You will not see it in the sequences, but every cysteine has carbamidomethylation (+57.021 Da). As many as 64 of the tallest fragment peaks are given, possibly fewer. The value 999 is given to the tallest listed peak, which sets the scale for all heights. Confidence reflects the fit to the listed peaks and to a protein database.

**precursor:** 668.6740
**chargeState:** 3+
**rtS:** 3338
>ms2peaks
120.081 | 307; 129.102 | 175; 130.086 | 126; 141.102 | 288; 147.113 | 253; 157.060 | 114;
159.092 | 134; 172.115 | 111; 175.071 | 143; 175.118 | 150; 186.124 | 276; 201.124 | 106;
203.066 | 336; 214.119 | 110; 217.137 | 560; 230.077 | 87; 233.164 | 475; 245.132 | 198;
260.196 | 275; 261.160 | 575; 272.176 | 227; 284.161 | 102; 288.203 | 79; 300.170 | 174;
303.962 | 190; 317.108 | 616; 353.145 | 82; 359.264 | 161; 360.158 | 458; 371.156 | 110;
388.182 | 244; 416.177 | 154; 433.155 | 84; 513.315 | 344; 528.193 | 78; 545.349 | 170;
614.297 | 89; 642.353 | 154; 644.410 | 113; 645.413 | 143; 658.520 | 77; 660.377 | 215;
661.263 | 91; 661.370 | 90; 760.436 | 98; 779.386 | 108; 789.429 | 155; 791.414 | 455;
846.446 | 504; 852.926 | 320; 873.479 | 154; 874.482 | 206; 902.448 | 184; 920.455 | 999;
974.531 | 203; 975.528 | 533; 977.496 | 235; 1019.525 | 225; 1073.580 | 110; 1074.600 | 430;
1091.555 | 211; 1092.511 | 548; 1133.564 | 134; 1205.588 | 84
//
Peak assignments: y1 +K (147.113), y9 (1091.555), y13 2+ (779.386), y14 2+ +F (852.926), b2 +LW (300.170), b5 +FTL (661.370), y1-H2O (129.102), y1-NH3 (130.086), b15-H2O 2+ (920.455), a2 (272.176), imm F (120.081), imm W (159.092)
Match: LWFTLDHPPKDWAYSK
ID confidence: 0.90
Modified residues: none; Elemental formula: C98H134N22O24; Theoretical neutral mass: 2002.9941 Da; Precursor mass error: +3.0 ppm; Intensity explained: 21%; Backbone bonds with an ion: 5 of 15; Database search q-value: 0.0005; Source protein: NADH-cytochrome b5 reductase 1 (CYB5R1, Q9UHQ9); Location: 239-254; Species: Homo sapiens; Neutral mass: 2003.000 Da; Residues whose order the peaks leave open: L1-W2, T4-L5, D6-H7, P8-S15

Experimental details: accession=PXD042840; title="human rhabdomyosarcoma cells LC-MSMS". The sample comes from Homo sapiens. Sample conditions: run type: blank. Digestion was done with trypsin. The spectra come from Q Exactive HF, and fragmentation was by HCD.